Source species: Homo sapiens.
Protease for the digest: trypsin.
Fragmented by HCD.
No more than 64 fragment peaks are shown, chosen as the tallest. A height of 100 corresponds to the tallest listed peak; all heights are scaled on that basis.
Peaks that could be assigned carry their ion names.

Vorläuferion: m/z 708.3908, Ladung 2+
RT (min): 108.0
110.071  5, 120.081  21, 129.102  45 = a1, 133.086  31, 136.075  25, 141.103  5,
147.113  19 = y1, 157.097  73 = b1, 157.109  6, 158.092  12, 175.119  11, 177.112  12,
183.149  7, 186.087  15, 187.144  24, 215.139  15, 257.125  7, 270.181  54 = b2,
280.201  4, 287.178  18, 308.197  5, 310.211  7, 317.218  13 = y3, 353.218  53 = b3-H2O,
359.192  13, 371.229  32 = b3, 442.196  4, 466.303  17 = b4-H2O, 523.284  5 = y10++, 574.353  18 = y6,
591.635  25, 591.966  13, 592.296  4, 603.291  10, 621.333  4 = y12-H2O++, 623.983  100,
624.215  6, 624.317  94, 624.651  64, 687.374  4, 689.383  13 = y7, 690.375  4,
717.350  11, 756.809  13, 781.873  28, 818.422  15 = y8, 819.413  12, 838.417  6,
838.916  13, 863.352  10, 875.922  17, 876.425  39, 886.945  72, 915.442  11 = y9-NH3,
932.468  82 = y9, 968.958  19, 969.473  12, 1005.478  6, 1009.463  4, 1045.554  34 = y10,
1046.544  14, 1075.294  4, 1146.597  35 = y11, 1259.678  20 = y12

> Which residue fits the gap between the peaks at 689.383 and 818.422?
Gap 129.039: glutamate (E), residue mass 129.043.

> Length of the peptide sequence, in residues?
13 amino acid residues.

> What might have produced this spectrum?
(carb)-ILTINEDGSLGLK 99%

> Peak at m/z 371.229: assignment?
Peak at m/z 371.229, assigned b3: the first 3 residues (ILT), charge 1+.

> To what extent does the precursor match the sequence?
The expected m/z is 708.3907, making the error +0.2 ppm.